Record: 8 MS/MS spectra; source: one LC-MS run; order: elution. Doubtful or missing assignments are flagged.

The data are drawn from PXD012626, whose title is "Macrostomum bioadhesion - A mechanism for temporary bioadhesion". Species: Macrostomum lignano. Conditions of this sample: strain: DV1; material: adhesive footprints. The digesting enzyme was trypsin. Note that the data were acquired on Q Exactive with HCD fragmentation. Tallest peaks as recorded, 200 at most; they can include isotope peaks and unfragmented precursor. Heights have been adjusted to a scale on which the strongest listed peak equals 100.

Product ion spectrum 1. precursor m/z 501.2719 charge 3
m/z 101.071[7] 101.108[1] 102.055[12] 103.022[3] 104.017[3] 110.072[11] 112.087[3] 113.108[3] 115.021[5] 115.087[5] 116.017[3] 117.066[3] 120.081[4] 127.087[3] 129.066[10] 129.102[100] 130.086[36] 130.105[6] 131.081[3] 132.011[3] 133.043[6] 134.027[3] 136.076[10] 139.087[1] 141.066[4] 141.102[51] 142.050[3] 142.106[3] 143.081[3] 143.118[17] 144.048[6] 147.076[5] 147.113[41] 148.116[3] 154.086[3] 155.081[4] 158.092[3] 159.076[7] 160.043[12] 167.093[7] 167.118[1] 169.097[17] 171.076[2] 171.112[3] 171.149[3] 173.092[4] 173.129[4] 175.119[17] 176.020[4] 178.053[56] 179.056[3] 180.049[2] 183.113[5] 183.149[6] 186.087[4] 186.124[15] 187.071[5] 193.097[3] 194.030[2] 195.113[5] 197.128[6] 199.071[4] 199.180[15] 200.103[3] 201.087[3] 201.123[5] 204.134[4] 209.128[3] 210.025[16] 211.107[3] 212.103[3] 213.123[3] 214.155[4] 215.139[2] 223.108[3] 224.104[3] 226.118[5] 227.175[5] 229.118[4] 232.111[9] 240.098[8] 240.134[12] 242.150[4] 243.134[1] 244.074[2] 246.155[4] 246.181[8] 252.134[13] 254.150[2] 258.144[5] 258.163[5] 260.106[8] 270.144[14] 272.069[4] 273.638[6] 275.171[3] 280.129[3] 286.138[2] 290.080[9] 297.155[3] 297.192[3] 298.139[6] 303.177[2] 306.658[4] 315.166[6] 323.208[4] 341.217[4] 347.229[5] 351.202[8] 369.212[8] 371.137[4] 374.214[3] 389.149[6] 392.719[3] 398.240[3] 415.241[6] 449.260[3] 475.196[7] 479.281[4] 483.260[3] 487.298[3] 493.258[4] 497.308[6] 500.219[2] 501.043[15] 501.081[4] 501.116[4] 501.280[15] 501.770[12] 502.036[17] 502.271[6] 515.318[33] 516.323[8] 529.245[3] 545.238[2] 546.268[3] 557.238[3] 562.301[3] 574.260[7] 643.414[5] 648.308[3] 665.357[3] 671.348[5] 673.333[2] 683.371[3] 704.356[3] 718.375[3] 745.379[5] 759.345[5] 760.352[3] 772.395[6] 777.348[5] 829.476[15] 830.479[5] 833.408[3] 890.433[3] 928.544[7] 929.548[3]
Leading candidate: (+57.02)-KEC(+57.02)VVGEKPATVK
Match confidence: 60%
Not ruled out: K(+57.02)EC(+57.02)VVGEKPATVK 15%
The doubt is over which residue is modified.
Measured neutral mass: 1500.794 Da
Identified fragments under the best match:
147.11  y1 +K
246.18  y2 +V
347.23  y3 +T
515.32  y5 +PA
258.16  y5²⁺
643.41  y6 +K
829.48  y8 +GE
415.24  y8²⁺
928.54  y9 +V
186.12  b1 +(+57.02)-K
315.17  b2 +E
475.20  b3 +C(+57.02)
574.26  b4 +V
673.33  b5 +V
129.10  y1-H2O
130.09  y1-NH3
201.12  y4-NH3²⁺
497.31  y5-H2O
297.16  b2-H2O
298.14  b2-NH3
557.24  b4-NH3
546.27  a4
252.13  PAT-H2O internal
270.14  PAT internal
286.14  VGE internal
297.19  KPA internal
369.21  PATV internal
371.14  EC(+57.02)V-H2O internal
389.15  EC(+57.02)V internal
398.24  KPAT internal
101.11  immonium K
102.06  immonium E
133.04  immonium C(cam)
130.11  y1-H2O iso1
148.12  y1 iso1
516.32  y5 iso1
830.48  y8 iso1
929.55  y9 iso1

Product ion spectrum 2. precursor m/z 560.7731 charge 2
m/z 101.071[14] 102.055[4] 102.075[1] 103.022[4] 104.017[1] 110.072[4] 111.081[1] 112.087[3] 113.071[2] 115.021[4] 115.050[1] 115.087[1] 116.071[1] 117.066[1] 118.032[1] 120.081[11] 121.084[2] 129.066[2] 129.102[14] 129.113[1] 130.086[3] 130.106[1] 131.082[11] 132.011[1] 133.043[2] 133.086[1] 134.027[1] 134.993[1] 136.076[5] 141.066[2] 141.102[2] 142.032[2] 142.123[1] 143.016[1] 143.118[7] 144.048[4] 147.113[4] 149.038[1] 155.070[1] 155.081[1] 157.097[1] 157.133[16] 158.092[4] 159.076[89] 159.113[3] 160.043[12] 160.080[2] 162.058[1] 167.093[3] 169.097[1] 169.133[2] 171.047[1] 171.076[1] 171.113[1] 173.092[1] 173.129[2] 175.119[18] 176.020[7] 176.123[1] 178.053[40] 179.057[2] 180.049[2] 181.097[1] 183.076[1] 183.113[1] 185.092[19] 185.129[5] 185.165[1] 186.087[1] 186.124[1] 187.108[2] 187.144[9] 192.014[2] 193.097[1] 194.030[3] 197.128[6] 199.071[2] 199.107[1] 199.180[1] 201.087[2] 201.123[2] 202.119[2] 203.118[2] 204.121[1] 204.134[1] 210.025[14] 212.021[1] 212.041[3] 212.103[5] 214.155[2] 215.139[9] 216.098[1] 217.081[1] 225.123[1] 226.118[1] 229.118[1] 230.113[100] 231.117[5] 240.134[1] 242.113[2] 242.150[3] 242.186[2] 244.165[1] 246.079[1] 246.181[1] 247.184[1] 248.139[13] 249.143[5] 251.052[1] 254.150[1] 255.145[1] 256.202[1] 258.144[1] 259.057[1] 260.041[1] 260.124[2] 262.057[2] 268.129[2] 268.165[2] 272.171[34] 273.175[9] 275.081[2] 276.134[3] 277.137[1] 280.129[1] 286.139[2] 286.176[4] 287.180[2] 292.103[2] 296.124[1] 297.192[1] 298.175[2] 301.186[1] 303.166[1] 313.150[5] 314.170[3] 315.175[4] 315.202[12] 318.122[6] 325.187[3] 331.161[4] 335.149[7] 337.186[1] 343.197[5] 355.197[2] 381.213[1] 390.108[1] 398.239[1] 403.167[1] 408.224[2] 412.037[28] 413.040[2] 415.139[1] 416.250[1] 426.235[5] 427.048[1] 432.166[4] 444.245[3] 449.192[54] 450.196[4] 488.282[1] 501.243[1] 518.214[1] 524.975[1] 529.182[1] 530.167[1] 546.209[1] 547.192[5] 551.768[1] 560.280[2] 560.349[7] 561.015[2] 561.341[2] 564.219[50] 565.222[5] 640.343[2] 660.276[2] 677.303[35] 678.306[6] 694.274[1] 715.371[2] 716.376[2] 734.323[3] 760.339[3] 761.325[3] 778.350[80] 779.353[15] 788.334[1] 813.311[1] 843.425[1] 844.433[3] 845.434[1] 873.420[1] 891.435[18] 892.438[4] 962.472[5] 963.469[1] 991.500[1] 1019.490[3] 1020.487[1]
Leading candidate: TGAITLN(+0.98)NC(+57.02)R
Match confidence: 99%
Precursor mass error: -2.3 ppm
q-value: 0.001
Measured neutral mass: 1119.532 Da
Identified fragments:
175.12  y1 +R
335.15  y2 +C(+57.02)
449.19  y3 +N
564.22  y4 +N(+0.98)
677.30  y5 +L
778.35  y6 +T
891.44  y7 +I
962.47  y8 +A
1019.49  y9 +G
159.08  b2 +TG
230.11  b3 +A
343.20  b4 +I
444.25  b5 +T
158.09  y1-NH3
318.12  y2-NH3
432.17  y3-NH3
546.21  y4-H2O
547.19  y4-NH3
660.28  y5-NH3
760.34  y6-H2O
761.33  y6-NH3
873.42  y7-H2O
501.24  y9-H2O²⁺
141.07  b2-H2O
212.10  b3-H2O
325.19  b4-H2O
426.24  b5-H2O
131.08  a2
202.12  a3
315.20  a4
416.25  a5
551.77  parent-H2O²⁺
101.07  GA-CO internal
129.07  GA internal
157.13  AI-CO internal
185.13  AI internal
187.14  IT-CO internal
197.13  IT-H2O internal
201.12  LN(+0.98)-CO internal
215.14  IT internal
229.12  LN(+0.98) internal
242.15  GAI internal
268.17  AIT-H2O internal
275.08  NC(+57.02) internal
286.18  AIT internal
390.11  N(+0.98)NC(+57.02) internal
112.09  immonium R-NH3
129.11  immonium R
133.04  immonium C(cam)
102.08  GA-CO internal iso1
160.08  b2 iso1
176.12  y1 iso1
231.12  b3 iso1
287.18  AIT internal iso1
450.20  y3 iso1
565.22  y4 iso1
678.31  y5 iso1
779.35  y6 iso1
892.44  y7 iso1
963.47  y8 iso1
1020.49  y9 iso1

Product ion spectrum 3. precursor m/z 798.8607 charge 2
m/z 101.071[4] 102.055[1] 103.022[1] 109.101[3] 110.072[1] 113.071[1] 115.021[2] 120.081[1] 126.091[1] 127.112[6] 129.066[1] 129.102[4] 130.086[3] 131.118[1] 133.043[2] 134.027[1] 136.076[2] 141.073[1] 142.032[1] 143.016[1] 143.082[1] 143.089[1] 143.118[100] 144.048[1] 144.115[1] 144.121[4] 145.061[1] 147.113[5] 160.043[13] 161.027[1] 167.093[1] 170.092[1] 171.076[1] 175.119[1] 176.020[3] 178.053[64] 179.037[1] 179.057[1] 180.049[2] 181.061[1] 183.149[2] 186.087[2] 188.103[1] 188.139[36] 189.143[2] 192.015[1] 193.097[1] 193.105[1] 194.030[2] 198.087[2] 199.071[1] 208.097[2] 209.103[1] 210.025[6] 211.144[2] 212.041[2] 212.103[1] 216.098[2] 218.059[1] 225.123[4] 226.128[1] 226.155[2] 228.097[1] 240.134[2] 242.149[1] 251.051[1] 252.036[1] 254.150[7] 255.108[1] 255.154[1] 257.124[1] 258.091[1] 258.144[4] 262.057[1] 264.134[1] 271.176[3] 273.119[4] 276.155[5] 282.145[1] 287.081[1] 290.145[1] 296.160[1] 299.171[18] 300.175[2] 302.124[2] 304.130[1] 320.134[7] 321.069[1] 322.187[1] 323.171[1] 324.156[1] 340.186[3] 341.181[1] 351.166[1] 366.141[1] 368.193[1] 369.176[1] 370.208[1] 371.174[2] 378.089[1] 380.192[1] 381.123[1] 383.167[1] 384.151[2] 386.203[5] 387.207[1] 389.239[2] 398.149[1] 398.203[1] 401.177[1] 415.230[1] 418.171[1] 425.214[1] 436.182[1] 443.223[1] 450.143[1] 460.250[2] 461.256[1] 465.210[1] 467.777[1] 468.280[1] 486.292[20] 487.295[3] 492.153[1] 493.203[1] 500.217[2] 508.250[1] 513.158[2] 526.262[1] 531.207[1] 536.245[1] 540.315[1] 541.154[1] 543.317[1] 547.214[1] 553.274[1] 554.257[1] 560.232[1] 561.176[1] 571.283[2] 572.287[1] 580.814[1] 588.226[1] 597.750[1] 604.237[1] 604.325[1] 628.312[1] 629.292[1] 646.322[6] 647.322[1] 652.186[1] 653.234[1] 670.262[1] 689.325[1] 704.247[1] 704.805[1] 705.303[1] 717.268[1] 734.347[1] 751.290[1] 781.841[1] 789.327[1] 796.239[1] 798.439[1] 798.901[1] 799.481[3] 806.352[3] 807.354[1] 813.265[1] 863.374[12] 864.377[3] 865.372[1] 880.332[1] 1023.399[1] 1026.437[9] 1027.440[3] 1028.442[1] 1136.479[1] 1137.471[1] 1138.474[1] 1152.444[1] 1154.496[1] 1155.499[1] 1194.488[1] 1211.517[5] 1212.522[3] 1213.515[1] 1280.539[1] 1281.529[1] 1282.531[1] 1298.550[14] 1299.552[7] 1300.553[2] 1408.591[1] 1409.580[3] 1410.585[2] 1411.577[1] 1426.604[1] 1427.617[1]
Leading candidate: (+57.02)-LQSGQYGC(+57.02)C(+57.02)PLEK
Match confidence: 90%
Precursor mass error: -0.2 ppm
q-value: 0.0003
Measured neutral mass: 1595.707 Da
Identified fragments:
147.11  y1 +K
276.16  y2 +E
389.24  y3 +L
486.29  y4 +P
646.32  y5 +C(+57.02)
806.35  y6 +C(+57.02)
863.37  y7 +G
1026.44  y8 +Y
1154.50  y9 +Q
1211.52  y10 +G
1298.55  y11 +S
1426.60  y12 +Q
299.17  b2 +(+57.02)-LQ
386.20  b3 +S
443.22  b4 +G
571.28  b5 +Q
734.35  b6 +Y
129.10  y1-H2O
130.09  y1-NH3
258.14  y2-H2O
468.28  y4-H2O
628.31  y5-H2O
629.29  y5-NH3
789.33  y6-NH3
1136.48  y9-H2O
1137.47  y9-NH3
1194.49  y10-NH3
597.75  y10-NH3²⁺
1280.54  y11-H2O
1281.53  y11-NH3
1408.59  y12-H2O
1409.58  y12-NH3
704.81  y12-H2O²⁺
282.15  b2-NH3
368.19  b3-H2O
369.18  b3-NH3
425.21  b4-H2O
553.27  b5-H2O
554.26  b5-NH3
143.12  a1
271.18  a2
415.23  a4
145.06  SG internal
183.15  PL-CO internal
186.09  GQ internal
188.10  QS-CO internal
198.09  QS-H2O internal
211.14  PL internal
216.10  QS internal
218.06  GC(+57.02) internal
255.11  QSG-H2O internal
258.09  C(+57.02)P internal
273.12  QSG internal
321.07  C(+57.02)C(+57.02) internal
340.19  PLE internal
371.17  C(+57.02)PL internal
378.09  GC(+57.02)C(+57.02) internal
381.12  YGC(+57.02) internal
401.18  QSGQ internal
436.18  SGQY internal
500.22  C(+57.02)PLE internal
531.21  C(+57.02)C(+57.02)PL internal
541.15  YGC(+57.02)C(+57.02) internal
101.07  immonium Q
102.06  immonium E
133.04  immonium C(cam)
136.08  immonium Y
144.12  a1 iso1
300.18  b2 iso1
387.21  b3 iso1
487.30  y4 iso1
572.29  b5 iso1
647.32  y5 iso1
705.30  y12-H2O²⁺ iso1
807.35  y6 iso1
864.38  y7 iso1
1027.44  y8 iso1
1028.44  y8 iso2
1138.47  y9-NH3 iso1
1155.50  y9 iso1
1212.52  y10 iso1
1213.52  y10 iso2
1282.53  y11-NH3 iso1
1299.55  y11 iso1
1300.55  y11 iso2
1410.59  y12-NH3 iso1
1411.58  y12-NH3 iso2
1427.62  y12 iso1

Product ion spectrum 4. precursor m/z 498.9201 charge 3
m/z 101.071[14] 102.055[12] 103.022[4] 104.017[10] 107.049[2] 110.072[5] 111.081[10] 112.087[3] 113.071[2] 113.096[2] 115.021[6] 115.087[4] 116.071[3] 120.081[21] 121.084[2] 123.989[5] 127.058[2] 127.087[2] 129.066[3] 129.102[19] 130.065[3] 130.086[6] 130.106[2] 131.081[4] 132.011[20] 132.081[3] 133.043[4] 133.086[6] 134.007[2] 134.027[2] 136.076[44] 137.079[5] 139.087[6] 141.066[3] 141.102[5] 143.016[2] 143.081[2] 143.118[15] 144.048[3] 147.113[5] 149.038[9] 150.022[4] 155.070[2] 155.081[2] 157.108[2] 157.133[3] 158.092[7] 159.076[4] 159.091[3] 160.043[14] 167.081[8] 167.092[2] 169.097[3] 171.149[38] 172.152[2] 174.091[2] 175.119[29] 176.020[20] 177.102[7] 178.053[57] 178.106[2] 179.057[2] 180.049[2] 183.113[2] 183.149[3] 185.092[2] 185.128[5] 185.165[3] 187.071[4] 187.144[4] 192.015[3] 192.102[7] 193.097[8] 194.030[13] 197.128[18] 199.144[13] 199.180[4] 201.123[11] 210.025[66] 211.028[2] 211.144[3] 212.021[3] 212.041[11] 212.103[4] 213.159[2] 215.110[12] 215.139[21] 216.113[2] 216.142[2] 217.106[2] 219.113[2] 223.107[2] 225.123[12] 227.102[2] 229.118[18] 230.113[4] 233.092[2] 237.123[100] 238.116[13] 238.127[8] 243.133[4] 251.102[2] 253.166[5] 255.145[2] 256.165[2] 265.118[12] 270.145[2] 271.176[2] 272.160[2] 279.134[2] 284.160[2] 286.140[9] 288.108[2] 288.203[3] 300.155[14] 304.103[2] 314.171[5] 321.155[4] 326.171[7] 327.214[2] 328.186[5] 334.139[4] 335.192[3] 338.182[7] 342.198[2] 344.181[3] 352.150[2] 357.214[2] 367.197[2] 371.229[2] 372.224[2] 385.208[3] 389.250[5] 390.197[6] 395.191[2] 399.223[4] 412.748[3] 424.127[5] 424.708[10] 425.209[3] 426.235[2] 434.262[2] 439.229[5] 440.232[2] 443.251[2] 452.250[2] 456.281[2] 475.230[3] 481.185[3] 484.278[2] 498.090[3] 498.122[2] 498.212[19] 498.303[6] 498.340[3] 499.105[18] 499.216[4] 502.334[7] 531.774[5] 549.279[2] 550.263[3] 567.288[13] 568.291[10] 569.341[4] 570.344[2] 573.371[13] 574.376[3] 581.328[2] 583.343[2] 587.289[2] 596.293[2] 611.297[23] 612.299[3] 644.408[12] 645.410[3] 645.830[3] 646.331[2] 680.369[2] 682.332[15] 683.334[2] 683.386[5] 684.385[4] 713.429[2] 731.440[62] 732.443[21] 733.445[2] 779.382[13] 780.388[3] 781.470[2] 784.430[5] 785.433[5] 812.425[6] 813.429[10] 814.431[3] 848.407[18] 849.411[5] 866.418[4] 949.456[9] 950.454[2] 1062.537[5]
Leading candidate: not identified
Measured neutral mass: 1493.738 Da

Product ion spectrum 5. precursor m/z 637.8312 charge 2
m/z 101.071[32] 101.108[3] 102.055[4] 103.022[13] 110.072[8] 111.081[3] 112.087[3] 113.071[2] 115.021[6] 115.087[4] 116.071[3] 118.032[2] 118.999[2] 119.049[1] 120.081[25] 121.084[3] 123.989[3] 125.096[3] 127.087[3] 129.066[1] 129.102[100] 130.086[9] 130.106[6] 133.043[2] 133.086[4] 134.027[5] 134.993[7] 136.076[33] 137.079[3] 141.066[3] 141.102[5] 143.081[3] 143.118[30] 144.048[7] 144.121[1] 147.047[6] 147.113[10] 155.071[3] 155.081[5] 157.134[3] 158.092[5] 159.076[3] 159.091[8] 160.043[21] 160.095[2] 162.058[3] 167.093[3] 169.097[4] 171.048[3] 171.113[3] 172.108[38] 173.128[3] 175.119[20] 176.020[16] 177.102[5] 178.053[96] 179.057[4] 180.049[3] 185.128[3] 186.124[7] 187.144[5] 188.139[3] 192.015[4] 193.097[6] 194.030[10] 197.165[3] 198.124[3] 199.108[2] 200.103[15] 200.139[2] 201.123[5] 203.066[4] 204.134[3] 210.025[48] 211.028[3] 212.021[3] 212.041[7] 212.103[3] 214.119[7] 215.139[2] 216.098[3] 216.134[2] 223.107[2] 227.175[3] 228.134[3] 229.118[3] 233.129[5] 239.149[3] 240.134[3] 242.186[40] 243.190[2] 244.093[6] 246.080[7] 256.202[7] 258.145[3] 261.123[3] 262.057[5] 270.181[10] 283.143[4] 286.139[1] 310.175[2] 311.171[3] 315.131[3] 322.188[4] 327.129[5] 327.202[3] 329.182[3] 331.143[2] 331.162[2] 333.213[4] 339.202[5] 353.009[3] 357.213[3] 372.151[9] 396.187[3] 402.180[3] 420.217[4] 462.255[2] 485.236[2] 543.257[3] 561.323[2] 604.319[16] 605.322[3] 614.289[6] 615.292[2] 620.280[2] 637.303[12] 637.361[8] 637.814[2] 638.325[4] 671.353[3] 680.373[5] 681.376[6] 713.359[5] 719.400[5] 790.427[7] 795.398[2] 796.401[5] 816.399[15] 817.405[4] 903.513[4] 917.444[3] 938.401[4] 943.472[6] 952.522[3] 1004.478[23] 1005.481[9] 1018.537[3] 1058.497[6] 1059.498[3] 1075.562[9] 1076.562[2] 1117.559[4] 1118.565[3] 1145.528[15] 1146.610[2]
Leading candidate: (+57.02)-AAGDLASAVESVK
Match confidence: 35%
Not ruled out: AAGD(+57.02)LASAVESVK 5%
The doubt is over which residue is modified.
Measured neutral mass: 1273.648 Da
Identified fragments under the best match:
147.11  y1 +K
333.21  y3 +SV
462.26  y4 +E
561.32  y5 +V
719.40  y7 +SA
790.43  y8 +A
903.51  y9 +L
1018.54  y10 +D
1075.56  y11 +G
1146.61  y12 +A
129.07  b1 +(+57.02)-A
200.10  b2 +A
372.15  b4 +GD
485.24  b5 +L
129.10  y1-H2O
130.09  y1-NH3
795.40  b9-H2O
101.07  a1
172.11  a2
101.11  immonium K
102.06  immonium E
130.11  y1-H2O iso1
1076.56  y11 iso1

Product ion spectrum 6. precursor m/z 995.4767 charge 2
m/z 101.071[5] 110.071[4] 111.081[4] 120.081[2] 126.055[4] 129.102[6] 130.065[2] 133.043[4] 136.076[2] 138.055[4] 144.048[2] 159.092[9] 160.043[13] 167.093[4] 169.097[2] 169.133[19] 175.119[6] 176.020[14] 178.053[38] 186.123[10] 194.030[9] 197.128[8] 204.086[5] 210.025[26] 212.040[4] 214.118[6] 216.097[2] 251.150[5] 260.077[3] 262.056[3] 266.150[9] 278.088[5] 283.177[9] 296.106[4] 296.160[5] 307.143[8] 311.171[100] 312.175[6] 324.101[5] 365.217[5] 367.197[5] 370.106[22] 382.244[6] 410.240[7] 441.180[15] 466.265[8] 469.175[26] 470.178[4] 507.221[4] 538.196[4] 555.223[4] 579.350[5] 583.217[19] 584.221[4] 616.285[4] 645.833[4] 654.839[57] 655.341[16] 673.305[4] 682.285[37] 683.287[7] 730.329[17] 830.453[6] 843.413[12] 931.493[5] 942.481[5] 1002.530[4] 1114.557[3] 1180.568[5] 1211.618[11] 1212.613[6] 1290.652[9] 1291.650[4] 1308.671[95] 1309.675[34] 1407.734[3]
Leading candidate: C(+39.99)EPVNVPPTAVIGGHTAC(+57.02)K
Match confidence: 70%
Measured neutral mass: 1988.939 Da
Identified fragments:
307.14  y2 +C(+57.02)K
616.29  y5 +HTA
673.31  y6 +G
730.33  y7 +G
843.41  y8 +I
942.48  y9 +V
1114.56  y11 +TA
1211.62  y12 +P
1308.67  y13 +P
654.84  y13²⁺
1407.73  y14 +V
370.11  b3 +C(+39.99)EP
469.18  b4 +V
583.22  b5 +N
682.29  b6 +V
129.10  y1-H2O
1290.65  y13-H2O
645.83  y13-H2O²⁺
441.18  a4
555.22  a5
169.13  PV-CO internal
186.12  VN-CO internal
197.13  PV internal
214.12  VN internal
296.16  PPT internal
311.17  PVN internal
367.20  PPTA internal
410.24  PVNV internal
466.27  PPTAV internal
470.18  HTAC(+57.02) internal
579.35  PPTAVI internal
110.07  immonium H
133.04  immonium C(cam)
312.18  PVN internal iso1
584.22  b5 iso1
655.34  y13²⁺ iso1
683.29  b6 iso1
1212.61  y12 iso1
1291.65  y13-H2O iso1
1309.68  y13 iso1

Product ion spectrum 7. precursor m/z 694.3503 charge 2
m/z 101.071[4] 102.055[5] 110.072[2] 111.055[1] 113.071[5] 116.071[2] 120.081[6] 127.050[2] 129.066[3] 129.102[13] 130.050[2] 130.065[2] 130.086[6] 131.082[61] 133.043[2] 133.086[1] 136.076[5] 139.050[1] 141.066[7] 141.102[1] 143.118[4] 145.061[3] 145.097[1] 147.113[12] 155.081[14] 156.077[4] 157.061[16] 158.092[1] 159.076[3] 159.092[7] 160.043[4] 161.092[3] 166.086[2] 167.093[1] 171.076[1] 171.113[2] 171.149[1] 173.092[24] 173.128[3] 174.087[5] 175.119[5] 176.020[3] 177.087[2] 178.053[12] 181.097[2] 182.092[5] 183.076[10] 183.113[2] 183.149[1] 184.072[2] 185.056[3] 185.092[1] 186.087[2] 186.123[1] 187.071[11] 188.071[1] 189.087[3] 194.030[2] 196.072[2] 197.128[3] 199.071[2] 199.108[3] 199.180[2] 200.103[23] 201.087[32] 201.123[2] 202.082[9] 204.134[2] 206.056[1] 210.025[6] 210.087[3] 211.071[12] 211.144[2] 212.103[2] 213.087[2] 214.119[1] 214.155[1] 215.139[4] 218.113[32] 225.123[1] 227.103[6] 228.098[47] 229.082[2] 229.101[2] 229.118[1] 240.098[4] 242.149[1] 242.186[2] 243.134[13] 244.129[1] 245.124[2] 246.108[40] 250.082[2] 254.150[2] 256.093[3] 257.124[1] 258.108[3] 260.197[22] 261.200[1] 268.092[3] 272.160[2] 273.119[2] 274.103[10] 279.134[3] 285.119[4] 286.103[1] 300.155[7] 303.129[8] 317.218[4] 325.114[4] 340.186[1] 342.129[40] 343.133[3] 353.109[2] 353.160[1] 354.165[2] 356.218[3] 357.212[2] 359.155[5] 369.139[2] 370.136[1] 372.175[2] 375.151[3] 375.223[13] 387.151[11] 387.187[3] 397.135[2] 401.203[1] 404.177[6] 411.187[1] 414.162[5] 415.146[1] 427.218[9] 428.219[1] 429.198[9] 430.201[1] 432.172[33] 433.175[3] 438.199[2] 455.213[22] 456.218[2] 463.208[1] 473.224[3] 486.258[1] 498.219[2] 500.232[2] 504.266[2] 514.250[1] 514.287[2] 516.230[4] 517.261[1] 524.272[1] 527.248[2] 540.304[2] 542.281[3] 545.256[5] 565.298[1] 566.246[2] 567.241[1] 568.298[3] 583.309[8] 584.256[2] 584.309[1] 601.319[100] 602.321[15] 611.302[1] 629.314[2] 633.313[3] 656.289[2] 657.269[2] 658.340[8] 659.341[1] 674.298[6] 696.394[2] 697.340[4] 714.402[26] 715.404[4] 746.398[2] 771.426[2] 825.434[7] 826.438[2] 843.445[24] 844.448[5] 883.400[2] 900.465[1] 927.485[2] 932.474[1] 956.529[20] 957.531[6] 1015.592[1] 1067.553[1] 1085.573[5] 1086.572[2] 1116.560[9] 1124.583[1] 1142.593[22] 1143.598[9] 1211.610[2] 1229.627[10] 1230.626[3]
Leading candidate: (+57.02)-TSGEIELPEDLK
Match confidence: 85%
Precursor mass error: -1.3 ppm
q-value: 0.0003
Measured neutral mass: 1386.686 Da
Identified fragments:
147.11  y1 +K
260.20  y2 +L
375.22  y3 +D
504.27  y4 +E
601.32  y5 +P
714.40  y6 +L
843.45  y7 +E
956.53  y8 +I
1085.57  y9 +E
1142.59  y10 +G
1229.63  y11 +S
159.08  b1 +(+57.02)-T
246.11  b2 +S
303.13  b3 +G
432.17  b4 +E
545.26  b5 +I
674.30  b6 +E
129.10  y1-H2O
130.09  y1-NH3
242.19  y2-H2O
357.21  y3-H2O
486.26  y4-H2O
583.31  y5-H2O
696.39  y6-H2O
825.43  y7-H2O
1067.55  y9-H2O
1124.58  y10-H2O
1211.61  y11-H2O
228.10  b2-H2O
285.12  b3-H2O
414.16  b4-H2O
527.25  b5-H2O
656.29  b6-H2O
131.08  a1
218.11  a2
404.18  a4
517.26  a5
127.05  SG-H2O internal
145.06  SG internal
183.15  LP-CO internal
187.07  GE internal
199.11  PE-CO internal
201.12  DL-CO internal
211.14  LP internal
215.14  EI-CO internal
225.12  EI-H2O internal
227.10  PE internal
229.12  DL internal
243.13  EI internal
256.09  SGE-H2O internal
274.10  SGE internal
300.16  GEI internal
340.19  ELP internal
342.13  PED internal
354.17  EIE-H2O internal
356.22  IEL internal
372.18  EIE internal
387.19  SGEI internal
429.20  GEIE internal
455.21  LPED internal
102.06  immonium E
229.10  b2-H2O iso1
261.20  y2 iso1
343.13  PED internal iso1
430.20  GEIE internal iso1
433.18  b4 iso1
456.22  LPED internal iso1
584.31  y5-H2O iso1
602.32  y5 iso1
715.40  y6 iso1
826.44  y7-H2O iso1
844.45  y7 iso1
957.53  y8 iso1
1086.57  y9 iso1
1143.60  y10 iso1
1230.63  y11 iso1

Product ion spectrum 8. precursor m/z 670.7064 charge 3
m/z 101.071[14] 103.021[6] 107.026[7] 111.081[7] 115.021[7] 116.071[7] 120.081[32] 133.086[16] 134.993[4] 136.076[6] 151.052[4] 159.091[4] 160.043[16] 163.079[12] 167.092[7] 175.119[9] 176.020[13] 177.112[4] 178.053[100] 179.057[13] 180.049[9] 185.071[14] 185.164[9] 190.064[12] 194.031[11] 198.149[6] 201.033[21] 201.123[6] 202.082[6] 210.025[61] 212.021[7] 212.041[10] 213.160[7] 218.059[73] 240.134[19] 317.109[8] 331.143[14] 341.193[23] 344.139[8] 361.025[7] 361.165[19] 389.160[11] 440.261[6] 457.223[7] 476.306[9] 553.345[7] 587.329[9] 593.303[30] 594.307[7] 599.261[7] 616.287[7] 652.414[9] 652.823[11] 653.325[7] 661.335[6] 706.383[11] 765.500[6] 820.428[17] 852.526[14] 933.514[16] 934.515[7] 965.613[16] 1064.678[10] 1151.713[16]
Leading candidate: GC(+57.02)IVDSNLSVLSLVIVH(+57.02)K
Match confidence: 75%
Measured neutral mass: 2009.097 Da
Identified fragments:
341.19  y2 +H(+57.02)K
440.26  y3 +V
553.35  y4 +I
652.41  y5 +V
765.50  y6 +L
852.53  y7 +S
965.61  y8 +L
1064.68  y9 +V
1151.71  y10 +S
218.06  b2 +GC(+57.02)
331.14  b3 +I
190.06  a2
317.11  DSN internal